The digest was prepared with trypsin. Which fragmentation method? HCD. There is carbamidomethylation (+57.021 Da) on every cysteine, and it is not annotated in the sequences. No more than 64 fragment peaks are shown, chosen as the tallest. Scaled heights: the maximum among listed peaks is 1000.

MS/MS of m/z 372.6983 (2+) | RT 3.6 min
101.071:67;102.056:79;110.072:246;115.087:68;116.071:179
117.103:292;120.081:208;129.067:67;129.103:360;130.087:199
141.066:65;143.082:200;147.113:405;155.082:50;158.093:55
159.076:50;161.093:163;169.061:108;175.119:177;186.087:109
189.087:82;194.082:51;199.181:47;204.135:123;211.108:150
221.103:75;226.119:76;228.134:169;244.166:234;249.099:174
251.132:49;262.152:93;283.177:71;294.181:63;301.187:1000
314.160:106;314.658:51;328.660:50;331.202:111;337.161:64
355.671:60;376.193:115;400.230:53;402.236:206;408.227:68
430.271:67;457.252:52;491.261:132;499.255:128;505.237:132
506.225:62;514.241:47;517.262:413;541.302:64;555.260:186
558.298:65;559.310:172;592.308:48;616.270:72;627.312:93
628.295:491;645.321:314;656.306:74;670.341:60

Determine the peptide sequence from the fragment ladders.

Precursor: m/z 372.6983; charge: 2+; neutral mass: 743.382 Da.

y series, C-terminal end first, starting from the mass of water plus a proton (19.018):
y1 147.113: +128.095 = K
y2 204.135: +57.022 = G
y3 301.187: +97.052 = P
y4 402.236: +101.049 = T
y5 517.262: +115.026 = D
y6 645.321: +128.059 = Q
Last y ion to MH+: 99.07 = V

The matched peptide is VQDTPGK, calculated mass 743.381 Da.

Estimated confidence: 0.99
Fragment annotation:
* 147.113 = y1 +K
* 204.135 = y2 +G
* 301.187 = y3 +P
* 402.236 = y4 +T
* 517.262 = y5 +D
* 645.321 = y6 +Q
* 228.134 = b2 +VQ
* 129.103 = y1-H2O
* 130.087 = y1-NH3
* 283.177 = y3-H2O
* 499.255 = y5-H2O
* 627.312 = y6-H2O
* 628.295 = y6-NH3
* 314.160 = y6-H2O++
* 211.108 = b2-NH3
* 155.082 = internal PG
* 101.071 = Q immonium